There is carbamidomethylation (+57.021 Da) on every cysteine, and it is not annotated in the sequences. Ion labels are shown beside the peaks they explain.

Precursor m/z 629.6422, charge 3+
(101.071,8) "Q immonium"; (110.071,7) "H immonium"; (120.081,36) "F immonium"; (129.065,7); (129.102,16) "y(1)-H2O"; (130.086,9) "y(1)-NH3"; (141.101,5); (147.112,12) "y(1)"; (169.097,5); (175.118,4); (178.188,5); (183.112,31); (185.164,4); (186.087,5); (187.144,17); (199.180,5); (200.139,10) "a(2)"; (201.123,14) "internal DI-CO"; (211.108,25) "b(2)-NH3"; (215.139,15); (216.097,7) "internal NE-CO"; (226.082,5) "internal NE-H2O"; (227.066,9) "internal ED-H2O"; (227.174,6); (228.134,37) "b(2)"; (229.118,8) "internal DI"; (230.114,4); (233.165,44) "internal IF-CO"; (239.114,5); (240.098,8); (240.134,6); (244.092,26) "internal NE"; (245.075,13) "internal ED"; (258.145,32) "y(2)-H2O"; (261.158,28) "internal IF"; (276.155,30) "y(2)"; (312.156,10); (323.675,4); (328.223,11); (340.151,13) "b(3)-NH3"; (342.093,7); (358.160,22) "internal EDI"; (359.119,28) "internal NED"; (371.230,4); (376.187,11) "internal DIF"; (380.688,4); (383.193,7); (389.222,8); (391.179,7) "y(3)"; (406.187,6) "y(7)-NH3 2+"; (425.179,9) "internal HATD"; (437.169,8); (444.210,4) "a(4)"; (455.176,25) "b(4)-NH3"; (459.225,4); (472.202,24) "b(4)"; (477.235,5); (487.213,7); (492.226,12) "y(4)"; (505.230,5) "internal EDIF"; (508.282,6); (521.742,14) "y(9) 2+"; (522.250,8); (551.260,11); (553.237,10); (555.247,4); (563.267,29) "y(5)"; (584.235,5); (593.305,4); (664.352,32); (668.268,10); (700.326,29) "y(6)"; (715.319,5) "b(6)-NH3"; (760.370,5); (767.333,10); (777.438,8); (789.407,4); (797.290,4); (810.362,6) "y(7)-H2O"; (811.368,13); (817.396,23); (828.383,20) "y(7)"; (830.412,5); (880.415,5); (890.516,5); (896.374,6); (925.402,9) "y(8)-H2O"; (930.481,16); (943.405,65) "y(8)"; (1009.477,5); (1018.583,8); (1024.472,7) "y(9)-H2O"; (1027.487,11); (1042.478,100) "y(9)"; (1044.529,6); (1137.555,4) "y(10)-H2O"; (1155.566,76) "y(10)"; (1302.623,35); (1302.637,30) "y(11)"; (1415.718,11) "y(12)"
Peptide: LNEDIFIVDQHATDEK
Match confidence: confident
Chemical formula: C82H127N21O30; Theoretical neutral mass: 1885.9058 Da; Share of listed intensity explained: 67%; Bond coverage: 13 of 15; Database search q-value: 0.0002

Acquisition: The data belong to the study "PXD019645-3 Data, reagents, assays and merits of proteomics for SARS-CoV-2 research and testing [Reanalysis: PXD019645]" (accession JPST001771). The sample: material: cells. Proteins were proteolysed with trypsin. Measurements were performed with Orbitrap Fusion Lumos as the instrument.